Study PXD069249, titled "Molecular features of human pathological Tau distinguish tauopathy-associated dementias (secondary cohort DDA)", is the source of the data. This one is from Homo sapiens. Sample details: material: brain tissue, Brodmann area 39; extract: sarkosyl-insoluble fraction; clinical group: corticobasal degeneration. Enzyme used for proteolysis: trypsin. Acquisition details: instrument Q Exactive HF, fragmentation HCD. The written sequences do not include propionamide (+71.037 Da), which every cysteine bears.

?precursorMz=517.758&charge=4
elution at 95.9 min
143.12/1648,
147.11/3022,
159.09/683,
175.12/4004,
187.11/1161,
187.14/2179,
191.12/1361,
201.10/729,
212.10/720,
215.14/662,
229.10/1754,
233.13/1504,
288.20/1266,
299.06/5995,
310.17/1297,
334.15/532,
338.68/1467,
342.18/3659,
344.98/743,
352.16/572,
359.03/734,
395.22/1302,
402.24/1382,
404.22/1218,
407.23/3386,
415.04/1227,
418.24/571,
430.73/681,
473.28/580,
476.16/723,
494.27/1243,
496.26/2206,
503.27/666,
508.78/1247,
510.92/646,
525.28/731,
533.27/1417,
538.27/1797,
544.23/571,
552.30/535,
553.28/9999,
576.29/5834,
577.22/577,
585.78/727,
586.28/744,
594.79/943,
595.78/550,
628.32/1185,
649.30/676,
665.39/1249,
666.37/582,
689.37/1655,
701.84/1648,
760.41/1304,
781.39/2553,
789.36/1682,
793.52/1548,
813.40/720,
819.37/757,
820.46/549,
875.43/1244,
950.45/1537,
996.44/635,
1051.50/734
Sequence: no confident match
Neutral mass: 2067.003 Da